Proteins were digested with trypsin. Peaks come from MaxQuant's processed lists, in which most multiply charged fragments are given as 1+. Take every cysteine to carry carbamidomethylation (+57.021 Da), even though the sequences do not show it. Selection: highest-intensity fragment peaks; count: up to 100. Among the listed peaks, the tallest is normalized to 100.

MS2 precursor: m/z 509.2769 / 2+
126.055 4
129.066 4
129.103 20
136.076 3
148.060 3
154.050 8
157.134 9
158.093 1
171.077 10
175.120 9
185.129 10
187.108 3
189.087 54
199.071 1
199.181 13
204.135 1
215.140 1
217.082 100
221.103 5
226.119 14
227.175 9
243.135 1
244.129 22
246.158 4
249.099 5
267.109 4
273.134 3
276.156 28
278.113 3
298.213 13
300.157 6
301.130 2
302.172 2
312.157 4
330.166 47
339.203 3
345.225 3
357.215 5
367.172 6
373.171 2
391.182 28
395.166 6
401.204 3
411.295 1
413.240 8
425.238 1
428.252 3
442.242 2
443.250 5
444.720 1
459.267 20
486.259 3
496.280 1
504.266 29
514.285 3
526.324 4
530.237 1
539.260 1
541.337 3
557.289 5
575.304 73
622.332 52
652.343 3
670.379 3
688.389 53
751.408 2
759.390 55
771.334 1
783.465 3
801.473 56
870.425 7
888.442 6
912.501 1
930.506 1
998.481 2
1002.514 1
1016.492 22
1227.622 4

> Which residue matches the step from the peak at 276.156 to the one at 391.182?
The match is aspartate (D): gap 115.026, residue mass 115.027.

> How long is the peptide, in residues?
Peptide length = 9 residues.

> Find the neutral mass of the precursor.
Evaluating 2 × (m/z − 1.00728) gives 1016.539 Da.

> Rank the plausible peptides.
SELLALDKE
Assignment confidence: 99%

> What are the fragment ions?
- 148.060: y1
- 157.134: int(LA-CO)
- 185.129: int(LA)
- 189.087: a2
- 199.071: b2-H2O
- 199.181: int(LL-CO)
- 215.140: int(EL-CO)
- 217.082: b2
- 227.175: int(LL)
- 243.135: int(EL)
- 244.129: int(DK)
- 276.156: y2
- 298.213: int(LLA)
- 300.157: int(ALD)
- 302.172: a3
- 312.157: b3-H2O
- 330.166: b3
- 357.215: int(LDK)
- 373.171: y3-H2O
- 391.182: y3
- 411.295: int(LLAL)
- 413.240: int(LALD)
- 425.238: b4-H2O
- 428.252: int(ALDK)
- 443.250: b4
- 486.259: y4-H2O
- 496.280: b5-H2O
- 504.266: y4
- 514.285: b5
- 557.289: y5-H2O
- 575.304: y5
- 670.379: y6-H2O
- 688.389: y6
- 783.465: y7-H2O
- 801.473: y7
- 912.501: y8-H2O

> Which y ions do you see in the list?
y1, y2, y3, y4, y5, y6 and y7.

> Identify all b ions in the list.
b2, b3, b4 and b5.

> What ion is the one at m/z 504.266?
The peak at m/z 504.266 belongs to y4, i.e. the last 4 residues (LDKE), charge 1+.

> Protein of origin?
Steroid receptor RNA activator 1-like (LOC113492853, A0A7E5VDJ5, Trichoplusia ni), residues 191 to 199.